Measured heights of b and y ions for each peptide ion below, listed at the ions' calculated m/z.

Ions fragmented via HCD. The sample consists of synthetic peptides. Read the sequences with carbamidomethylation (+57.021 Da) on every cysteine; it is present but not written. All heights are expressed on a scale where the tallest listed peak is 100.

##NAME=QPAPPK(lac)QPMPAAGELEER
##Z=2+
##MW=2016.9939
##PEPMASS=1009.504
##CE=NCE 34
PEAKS
1199.573 100 = y11
861.430 87 = y15(2+)
175.119 25 = y1
971.479 24 = y9
1624.800 19 = y14
1721.853 18 = y15
1327.631 12 = y12
491.261 11 = b5
297.156 11 = b3
304.162 10 = y2
945.475 8 = y17(2+)
1792.890 8 = y16
226.119 6 = b2
1102.520 6 = y10
812.904 5 = y14(2+)
732.352 5 = y6
1527.747 5 = y13
546.288 5 = y4
803.389 4 = y7
691.377 3 = b6
896.949 2 = y16(2+)
874.427 2 = y8
394.208 2 = b4

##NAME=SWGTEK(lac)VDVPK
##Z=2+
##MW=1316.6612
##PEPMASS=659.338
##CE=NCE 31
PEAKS
244.166 100 = y2
1044.557 77 = y9
147.113 75 = y1
274.119 53 = b2
987.536 39 = y8
886.488 34 = y7
557.329 29 = y5
458.261 28 = y4
757.445 18 = y6
343.234 16 = y3
975.442 13 = b8
331.140 12 = b3
761.346 8 = b6
488.225 7 = b8(2+)
279.168 6 = y5(2+)
443.748 3 = y7(2+)
1171.563 1 = b10
1230.636 1 = y10

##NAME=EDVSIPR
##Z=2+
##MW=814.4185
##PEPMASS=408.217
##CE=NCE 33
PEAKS
472.288 100 = y4
272.172 58 = y2
175.119 38 = y1
571.356 24 = y5
385.256 18 = y3
245.077 12 = b2
686.383 7 = y6

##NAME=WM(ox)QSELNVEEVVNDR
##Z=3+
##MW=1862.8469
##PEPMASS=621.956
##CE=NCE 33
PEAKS
860.411 100 = y7
731.368 86 = y6
503.257 80 = y4
602.326 74 = y5
175.119 71 = y1
678.255 41 = b5
404.189 36 = y3
905.382 33 = b7
959.479 16 = y8
791.339 14 = b6
334.122 13 = b2
462.181 12 = b3
290.146 9 = y2
1004.451 8 = b8
549.213 6 = b4

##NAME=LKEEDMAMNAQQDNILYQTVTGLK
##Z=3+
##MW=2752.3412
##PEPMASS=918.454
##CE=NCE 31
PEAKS
909.504 100 = y8
1022.588 84 = y9
418.266 42 = y4
618.382 32 = y6
746.339 29 = b6
371.229 29 = b3
1261.555 27 = b11
746.441 26 = y7
147.113 21 = y1
1133.497 16 = b10
317.218 14 = y3
817.376 13 = b7
615.298 13 = b5
500.271 12 = b4
242.186 11 = b2
260.197 11 = y2
567.252 10 = b10(2+)
517.334 9 = y5
1135.672 8 = y10
1364.742 8 = y12
866.387 7 = b15(2+)
1249.715 7 = y11
531.733 7 = b9(2+)
1492.801 6 = y13
752.824 6 = b13(2+)
810.933 4 = y14(2+)
922.930 4 = b16(2+)
1389.614 3 = b12
1119.014 2 = b19(2+)
308.153 2 = b5(2+)
455.256 2 = y8(2+)
474.712 1 = b8(2+)
903.473 1 = y16(2+)
1618.684 1 = b14
1844.852 1 = b16
1127.546 1 = y20(2+)

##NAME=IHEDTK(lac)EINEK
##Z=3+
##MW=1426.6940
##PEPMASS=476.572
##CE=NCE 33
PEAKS
147.113 100 = y1
276.155 74 = y2
251.150 68 = b2
632.325 50 = y5
390.198 38 = y3
503.282 38 = y4
380.193 30 = b3
495.220 24 = b4
596.267 14 = b5
925.426 8 = b7

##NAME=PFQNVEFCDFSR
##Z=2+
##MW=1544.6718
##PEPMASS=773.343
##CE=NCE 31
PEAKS
175.119 100 = y1
373.187 68 = b3
960.388 67 = y7
1173.499 59 = y9
245.128 52 = b2
831.345 47 = y6
684.277 42 = y5
409.219 35 = y3
487.230 34 = b4
715.341 27 = b6
1301.558 21 = y10
586.298 19 = b5
262.151 18 = y2
1448.626 18 = y11
524.246 13 = y4
1284.535 10 = b10
1059.456 8 = y8
862.409 6 = b7
530.232 3 = y8(2+)

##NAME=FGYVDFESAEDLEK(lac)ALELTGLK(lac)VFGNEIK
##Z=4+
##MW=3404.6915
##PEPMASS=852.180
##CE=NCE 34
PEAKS
1176.662 100 = y10
1277.710 85 = y11
852.483 81 = y15(2+)
147.113 75 = y1
707.372 67 = y6
1006.557 59 = y8
560.304 49 = y5
806.441 47 = y7
1390.794 36 = y12
1119.641 33 = y9
968.479 26 = b25(3+)
900.449 25 = b23(3+)
260.197 22 = y2
1519.837 19 = y13
368.160 11 = b3

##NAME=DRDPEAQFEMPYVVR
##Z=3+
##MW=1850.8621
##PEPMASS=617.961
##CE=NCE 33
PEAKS
633.372 100 = y5
812.353 54 = b7
893.455 41 = y7
764.412 39 = y6
613.258 37 = b5
1088.464 27 = b9
684.295 24 = b6
1040.523 24 = y8
175.119 23 = y1
317.190 16 = y5(2+)
536.319 13 = y4
387.162 11 = b3
959.422 10 = b8
373.256 7 = y3
342.651 6 = b6(2+)
406.680 5 = b7(2+)
480.215 5 = b8(2+)
1219.505 4 = b10
274.187 4 = y2
382.710 3 = y6(2+)
484.215 3 = b4
307.132 3 = b5(2+)
272.135 2 = b2
447.231 1 = y7(2+)
544.736 1 = b9(2+)
1168.582 1 = y9
242.611 1 = b4(2+)

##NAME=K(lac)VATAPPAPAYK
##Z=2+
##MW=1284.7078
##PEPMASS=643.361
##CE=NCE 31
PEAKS
743.409 100 = y7
478.266 43 = y4
986.531 36 = y10
300.192 29 = b2
814.446 25 = y8
371.229 24 = b3
147.113 21 = y1
372.208 14 = y7(2+)
453.258 12 = b9(2+)
1085.599 10 = y11
915.493 9 = y9
369.213 8 = b7(2+)
407.727 5 = y8(2+)
549.303 4 = y5
646.356 4 = y6
808.456 4 = b8
310.176 3 = y2
543.303 2 = y11(2+)
543.314 2 = b5

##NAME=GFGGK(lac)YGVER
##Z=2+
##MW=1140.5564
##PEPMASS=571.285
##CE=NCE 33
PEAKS
937.474 100 = y8
623.315 80 = y5
460.251 46 = y4
880.452 25 = y7
205.097 17 = b2
823.431 14 = y6
175.119 13 = y1
304.162 8 = y2
412.219 6 = y6(2+)
262.119 5 = b3
403.230 4 = y3
519.256 2 = b5
542.775 2 = y9(2+)
319.140 2 = b4
440.730 2 = y7(2+)
469.241 1 = y8(2+)
682.320 1 = b6
739.341 1 = b7

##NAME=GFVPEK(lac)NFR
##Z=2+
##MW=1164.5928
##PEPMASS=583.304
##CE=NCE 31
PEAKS
862.442 100 = y6
431.725 80 = y6(2+)
205.097 50 = b2
636.346 15 = y4
765.389 13 = y5
304.166 6 = b3
481.259 5 = y7(2+)
961.510 4 = y7
175.119 3 = y1
436.230 3 = y3
322.187 2 = y2
422.714 2 = b7(2+)
844.420 1 = b7
383.198 1 = y5(2+)
318.677 1 = y4(2+)
401.218 1 = b4
530.261 1 = b5
730.377 1 = b6

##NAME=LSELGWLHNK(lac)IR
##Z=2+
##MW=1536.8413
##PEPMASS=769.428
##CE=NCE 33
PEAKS
739.421 100 = y5
1095.606 86 = y8
852.505 62 = y6
1038.584 33 = y7
602.362 30 = y4
175.119 24 = y1
1208.690 22 = y9
330.166 22 = b3
201.123 21 = b2
604.849 20 = y9(2+)
548.307 18 = y8(2+)
712.886 17 = y11(2+)
288.203 11 = y2
669.370 10 = y10(2+)
488.319 8 = y3
519.796 8 = y7(2+)
1337.732 7 = y10
426.756 5 = y6(2+)
686.351 5 = b6
799.435 4 = b7
443.250 3 = b4